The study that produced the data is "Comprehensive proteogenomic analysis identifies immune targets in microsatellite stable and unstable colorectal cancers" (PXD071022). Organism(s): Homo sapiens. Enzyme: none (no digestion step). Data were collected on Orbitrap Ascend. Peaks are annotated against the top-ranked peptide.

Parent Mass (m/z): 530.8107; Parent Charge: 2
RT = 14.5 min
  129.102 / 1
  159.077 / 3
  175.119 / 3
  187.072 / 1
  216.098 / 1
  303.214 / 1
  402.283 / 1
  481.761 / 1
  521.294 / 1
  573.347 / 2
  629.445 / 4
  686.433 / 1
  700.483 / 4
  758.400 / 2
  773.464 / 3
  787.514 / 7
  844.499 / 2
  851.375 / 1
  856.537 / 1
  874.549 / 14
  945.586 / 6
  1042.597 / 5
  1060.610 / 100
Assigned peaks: y1 +R 175.119, y2 +K 303.214, y3 +V 402.283, y5 +VK 629.445, y6 +A 700.483, y7 +S 787.514, y8 +S 874.549, y9 +A 945.586, b2 +DA 187.072, b8 758.400, y8-H2O 856.537, a2 159.077, p 1060.610
Best hit: DASSAVKVKR 0.99
Modified residues: none
Chemical formula: C44H81N15O15
Calculated monoisotopic mass: 1059.6037 Da
Explained intensity: 88%
Measured neutral mass: 1059.607 Da
Order not fixed by the main ion series: V6-K7